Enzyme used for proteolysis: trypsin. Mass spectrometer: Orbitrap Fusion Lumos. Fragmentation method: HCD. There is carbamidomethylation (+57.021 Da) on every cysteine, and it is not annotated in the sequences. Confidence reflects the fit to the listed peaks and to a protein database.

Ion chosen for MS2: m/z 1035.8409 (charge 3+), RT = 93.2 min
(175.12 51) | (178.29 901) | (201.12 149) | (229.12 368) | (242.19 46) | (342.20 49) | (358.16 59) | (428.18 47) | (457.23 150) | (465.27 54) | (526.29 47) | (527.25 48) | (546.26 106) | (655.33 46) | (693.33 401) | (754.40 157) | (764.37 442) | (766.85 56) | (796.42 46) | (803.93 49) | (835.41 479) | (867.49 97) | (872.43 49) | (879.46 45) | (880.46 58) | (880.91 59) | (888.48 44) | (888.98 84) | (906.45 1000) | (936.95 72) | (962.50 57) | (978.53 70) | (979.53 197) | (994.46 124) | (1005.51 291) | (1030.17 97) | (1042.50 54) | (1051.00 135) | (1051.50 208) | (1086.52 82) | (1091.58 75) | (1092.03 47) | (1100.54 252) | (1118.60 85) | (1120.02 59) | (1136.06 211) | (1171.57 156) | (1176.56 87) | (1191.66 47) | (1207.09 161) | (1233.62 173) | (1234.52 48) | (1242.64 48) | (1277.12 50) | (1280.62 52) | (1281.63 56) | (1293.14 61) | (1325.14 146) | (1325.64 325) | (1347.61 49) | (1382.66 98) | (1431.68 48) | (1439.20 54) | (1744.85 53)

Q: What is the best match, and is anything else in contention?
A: VEIDPSLLEDDKEM[Oxidation]LEDLVAAAFNDAAR
Conf.: 0.99

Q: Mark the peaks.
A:
| m/z | ion |
|---|---|
| 175.12 | y1 |
| 201.12 | a2 |
| 229.12 | b2 |
| 342.20 | b3 |
| 358.16 | internal EID |
| 457.23 | b4 |
| 546.26 | y5 |
| 655.33 | internal PSLLED |
| 693.33 | y6 |
| 754.40 | b7 |
| 764.37 | y7 |
| 835.41 | y8 |
| 867.49 | b8 |
| 872.43 | b15^2 |
| 906.45 | y9 |
| 936.95 | b16^2 |
| 994.46 | b17^2 |
| 1005.51 | y10 |
| 1030.17 | parent-NH3^3 |
| 1051.00 | b18^2 |
| 1051.50 | b18^2+i |
| 1092.03 | b19-NH3^2 |
| 1100.54 | b19^2 |
| 1118.60 | y11 |
| 1120.02 | y20^2 |
| 1136.06 | b20^2 |
| 1171.57 | b21^2 |
| 1176.56 | y21^2 |
| 1207.09 | b22^2 |
| 1233.62 | y12 |
| 1280.62 | b23^2 |
| 1293.14 | y24-CH4SO^2 |
| 1325.14 | y24^2 |
| 1325.64 | y24^2+i |
| 1382.66 | y25^2 |
| 1439.20 | y26^2 |

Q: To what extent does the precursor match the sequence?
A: Referenced to the computed m/z of 1035.8359, the error is +4.8 ppm.

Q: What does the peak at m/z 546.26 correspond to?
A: The peak at m/z 546.26 belongs to y5, i.e. the last 5 residues (NDAAR), charge 1+.

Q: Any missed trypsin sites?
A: Yes, 1: after K12.

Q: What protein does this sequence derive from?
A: Nucleoid-associated protein YbaB (ybaB, P0A8B7), residues 55 to 82.